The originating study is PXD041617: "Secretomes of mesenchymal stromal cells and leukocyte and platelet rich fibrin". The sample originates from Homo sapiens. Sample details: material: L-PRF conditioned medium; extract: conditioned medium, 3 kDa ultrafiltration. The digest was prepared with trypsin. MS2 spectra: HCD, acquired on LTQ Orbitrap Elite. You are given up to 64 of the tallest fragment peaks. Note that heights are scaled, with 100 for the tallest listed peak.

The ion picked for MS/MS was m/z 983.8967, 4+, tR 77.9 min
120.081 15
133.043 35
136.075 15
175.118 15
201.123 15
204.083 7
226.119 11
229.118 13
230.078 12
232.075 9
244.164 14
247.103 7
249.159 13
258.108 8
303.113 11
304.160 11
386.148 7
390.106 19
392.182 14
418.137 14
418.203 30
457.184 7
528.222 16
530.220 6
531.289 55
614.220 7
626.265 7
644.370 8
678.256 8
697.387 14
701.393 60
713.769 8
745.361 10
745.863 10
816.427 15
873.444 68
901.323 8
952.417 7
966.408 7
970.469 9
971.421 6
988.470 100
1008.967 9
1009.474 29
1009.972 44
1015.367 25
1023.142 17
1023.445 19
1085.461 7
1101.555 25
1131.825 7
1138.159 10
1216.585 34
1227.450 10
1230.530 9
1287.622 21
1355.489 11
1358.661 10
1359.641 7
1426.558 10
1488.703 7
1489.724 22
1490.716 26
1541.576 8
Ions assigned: 175.118 -> y1+, 304.160 -> y2+, 418.203 -> y3+, 531.289 -> y4+, 644.370 -> y5+, 701.393 -> y6+, 816.427 -> y7+, 873.444 -> y8+, 988.470 -> y9+, 1101.555 -> y10+, 1216.585 -> y11+, 1287.622 -> y12+, 1358.661 -> y13+, 230.078 -> b2+, 390.106 -> b3+, 901.323 -> b7+, 1015.367 -> b8+, 1227.450 -> b10+, 614.220 -> b10++, 1355.489 -> b11+, 678.256 -> b11++, 1426.558 -> b12+, 713.769 -> b12++, 1541.576 -> b13+, 970.469 -> y9-H2O+, 201.123 -> DI-CO internal, 229.118 -> DI internal, 232.075 -> AC[+57.0215] internal, 258.108 -> AAD internal, 303.113 -> AC[+57.0215]A internal, 418.137 -> DAC[+57.0215]A internal, 626.265 -> PYNHN internal, 133.043 -> imm. C(cam), 136.075 -> imm. Y
Putative IDs:
#1 DNC[+57.0215]PYNHNPDQADTDNNGEGDAC[+57.0215]AADIDGDGILNER, probability 99%
Modified residues: carbamidomethylation on C3 and carbamidomethylation on C23; Calculated monoisotopic mass: 3931.5518 Da; Error: +1.5 ppm; Share of listed intensity explained: 65%; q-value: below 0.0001; Observed mass: 3931.558 Da; Stretches of unproven order: D1-N2, P4-H7, P9-D10, T14-C23